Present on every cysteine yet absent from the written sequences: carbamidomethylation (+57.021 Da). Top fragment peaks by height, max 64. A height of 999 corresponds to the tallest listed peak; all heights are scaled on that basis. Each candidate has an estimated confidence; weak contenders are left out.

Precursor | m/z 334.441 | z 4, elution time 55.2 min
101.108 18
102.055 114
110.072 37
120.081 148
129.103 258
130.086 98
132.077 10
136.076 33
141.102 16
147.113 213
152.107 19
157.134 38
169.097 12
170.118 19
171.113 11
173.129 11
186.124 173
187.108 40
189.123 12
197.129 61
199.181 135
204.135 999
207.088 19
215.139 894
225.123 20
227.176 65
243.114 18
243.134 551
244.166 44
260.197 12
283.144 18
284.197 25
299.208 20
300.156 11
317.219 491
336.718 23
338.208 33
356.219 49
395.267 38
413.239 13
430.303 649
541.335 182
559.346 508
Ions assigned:
| m/z | ion |
|---|---|
| 101.11 | immonium K |
| 110.07 | immonium H |
| 120.08 | immonium F |
| 129.10 | y1-H2O |
| 130.09 | y1-NH3 |
| 147.11 | y1 |
| 157.13 | a2 |
Match: LAINQLHFNHK - 0.55; alternatively IEKLGGSFENLK - 0.10
Different peptides fit this precursor.
Observed mass: 1333.735 Da

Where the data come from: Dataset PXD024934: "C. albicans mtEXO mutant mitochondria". Taxonomy: Candida albicans. Enzyme used for proteolysis: trypsin. Fragment spectra were generated by HCD and measured on LTQ Orbitrap Elite.